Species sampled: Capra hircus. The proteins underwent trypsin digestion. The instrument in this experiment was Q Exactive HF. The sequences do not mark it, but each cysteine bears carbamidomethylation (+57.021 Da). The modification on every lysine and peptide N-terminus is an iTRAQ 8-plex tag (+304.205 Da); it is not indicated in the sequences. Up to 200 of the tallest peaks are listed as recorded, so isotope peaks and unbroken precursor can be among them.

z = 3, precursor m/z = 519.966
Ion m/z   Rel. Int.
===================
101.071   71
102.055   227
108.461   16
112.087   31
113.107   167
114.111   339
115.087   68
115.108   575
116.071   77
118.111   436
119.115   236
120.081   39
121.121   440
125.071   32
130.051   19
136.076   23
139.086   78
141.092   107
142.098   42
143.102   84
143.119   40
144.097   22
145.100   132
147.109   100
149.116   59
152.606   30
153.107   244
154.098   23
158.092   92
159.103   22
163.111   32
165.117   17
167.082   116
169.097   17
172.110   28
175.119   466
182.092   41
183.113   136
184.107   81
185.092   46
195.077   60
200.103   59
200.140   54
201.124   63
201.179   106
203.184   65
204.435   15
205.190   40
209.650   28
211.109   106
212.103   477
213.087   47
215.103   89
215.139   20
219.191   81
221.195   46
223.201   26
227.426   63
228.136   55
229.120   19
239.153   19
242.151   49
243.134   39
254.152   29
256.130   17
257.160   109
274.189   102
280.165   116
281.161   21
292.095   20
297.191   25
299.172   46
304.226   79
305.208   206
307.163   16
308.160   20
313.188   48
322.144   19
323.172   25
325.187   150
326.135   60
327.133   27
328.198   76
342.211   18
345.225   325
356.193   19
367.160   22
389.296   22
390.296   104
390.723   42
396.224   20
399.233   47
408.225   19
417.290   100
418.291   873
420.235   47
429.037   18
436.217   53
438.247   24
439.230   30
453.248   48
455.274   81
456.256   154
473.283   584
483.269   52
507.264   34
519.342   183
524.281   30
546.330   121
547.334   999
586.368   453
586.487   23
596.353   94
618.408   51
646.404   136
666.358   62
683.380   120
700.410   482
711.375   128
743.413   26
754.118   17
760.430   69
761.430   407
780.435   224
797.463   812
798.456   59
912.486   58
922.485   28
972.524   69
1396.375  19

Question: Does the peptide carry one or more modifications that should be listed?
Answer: No, nothing to report.

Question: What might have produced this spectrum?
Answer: LEVDPNIQAVR
Match probability: 0.99

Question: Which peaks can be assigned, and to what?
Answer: 101.07 [imm(Q)], 102.06 [imm(E)], 112.09 [imm(R-NH3)], 113.11 [reporter], 114.11 [reporter], 115.11 [reporter], 118.11 [reporter], 119.12 [reporter], 121.12 [reporter], 158.09 [y1-NH3], 175.12 [y1], 184.11 [int. PN-CO], 185.09 [int. DP-CO], 200.10 [int. QA], 200.14 [int. NI-CO], 201.12 [int. EV-CO], 211.11 [int. EV-H2O], 212.10 [int. PN], 213.09 [int. DP], 215.10 [int. VD], 228.14 [int. NI], 229.12 [int. EV], 242.15 [int. IQ], 257.16 [y2-NH3], 274.19 [y2], 299.17 [int. QAV], 313.19 [int. IQA], 325.19 [int. PNI], 328.20 [y3-NH3], 345.23 [y3], 356.19 [int. NIQ], 390.30 [a1], 390.72 [y7-NH3++], 399.23 [y7++], 418.29 [b1], 453.25 [int. PNIQ], 455.27 [y4-H2O], 456.26 [y4-NH3], 473.28 [y4], 524.28 [int. PNIQA], 547.33 [b2], 586.37 [y5], 618.41 [a3], 646.40 [b3], 683.38 [y6-NH3], 700.41 [y6], 743.41 [b4-H2O], 761.43 [b4], 780.44 [y7-NH3], 797.46 [y7], 912.49 [y8], 972.52 [b6]

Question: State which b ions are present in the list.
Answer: b1, b2, b3, b4 and b6.

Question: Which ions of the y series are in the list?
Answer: y1, y2, y3, y4, y5, y6, y7 and y8.

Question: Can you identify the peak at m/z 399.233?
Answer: Peak at m/z 399.233, assigned y7++: the last 7 residues (PNIQAVR), charge 2+.

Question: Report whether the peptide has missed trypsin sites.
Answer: No, none.